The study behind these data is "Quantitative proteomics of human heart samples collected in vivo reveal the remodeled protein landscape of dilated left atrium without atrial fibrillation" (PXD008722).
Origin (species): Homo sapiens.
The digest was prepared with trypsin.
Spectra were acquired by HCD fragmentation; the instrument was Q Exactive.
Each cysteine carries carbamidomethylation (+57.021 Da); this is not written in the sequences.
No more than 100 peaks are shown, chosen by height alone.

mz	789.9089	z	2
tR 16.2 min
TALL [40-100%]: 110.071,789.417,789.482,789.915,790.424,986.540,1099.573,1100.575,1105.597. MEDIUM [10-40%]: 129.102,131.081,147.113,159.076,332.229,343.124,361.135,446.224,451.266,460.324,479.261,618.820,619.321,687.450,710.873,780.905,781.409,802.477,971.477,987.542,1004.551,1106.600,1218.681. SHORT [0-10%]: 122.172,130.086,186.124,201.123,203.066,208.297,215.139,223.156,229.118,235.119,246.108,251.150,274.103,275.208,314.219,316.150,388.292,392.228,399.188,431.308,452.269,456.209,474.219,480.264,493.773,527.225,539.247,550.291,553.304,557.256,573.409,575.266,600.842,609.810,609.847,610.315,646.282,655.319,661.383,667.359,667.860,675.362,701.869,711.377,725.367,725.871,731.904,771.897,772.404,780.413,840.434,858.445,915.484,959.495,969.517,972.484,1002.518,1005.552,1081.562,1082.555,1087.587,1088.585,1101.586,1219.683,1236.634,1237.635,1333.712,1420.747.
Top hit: SASDLTW[Oxidation]DNLKGKK
Confidence: 0.90
PTMs: oxidation on W7 | Formula: C68H111N19O24 | Calculated monoisotopic mass: 1577.8049 Da | Precursor error: -1.1 ppm | Cleavages seen: 12 of 13 | From protein: Serotransferrin (TF, P02787) | Protein's organism: Homo sapiens | Order not shown by the fragments: S1-A2
Peak labels: 129.102 -> y1-H2O, 130.086 -> y1-NH3, 131.081 -> a2, 147.113 -> y1, 159.076 -> b2, 186.124 -> KG internal, 201.123 -> DL-CO internal, 203.066 -> SD internal, 215.139 -> LT internal, 229.118 -> DL internal, 246.108 -> b3, 274.103 -> ASD internal, 275.208 -> y2, 314.219 -> y3-H2O, 316.150 -> SDL internal, 332.229 -> y3, 343.124 -> b4-H2O, 361.135 -> b4, 446.224 -> a5, 456.209 -> b5-H2O, 460.324 -> y4, 474.219 -> b5, 493.773 -> y8-H2O 2+, 553.304 -> y9 2+, 557.256 -> b6-H2O, 573.409 -> y5, 575.266 -> b6, 600.842 -> y10-H2O 2+, 609.847 -> y10 2+, 667.359 -> y11 2+, 667.860 -> y11 2+ isotope, 687.450 -> y6, 701.869 -> y12-H2O 2+, 710.873 -> y12 2+, 711.377 -> y12 2+ isotope, 780.905 -> prec-H2O 2+, 781.409 -> prec-H2O 2+ isotope, 802.477 -> y7, 986.540 -> y8-H2O, 987.542 -> y8-H2O isotope, 1004.551 -> y8, 1005.552 -> y8 isotope, 1087.587 -> y9-H2O, 1088.585 -> y9-H2O isotope, 1105.597 -> y9, 1106.600 -> y9 isotope, 1218.681 -> y10, 1219.683 -> y10 isotope, 1333.712 -> y11, 1420.747 -> y12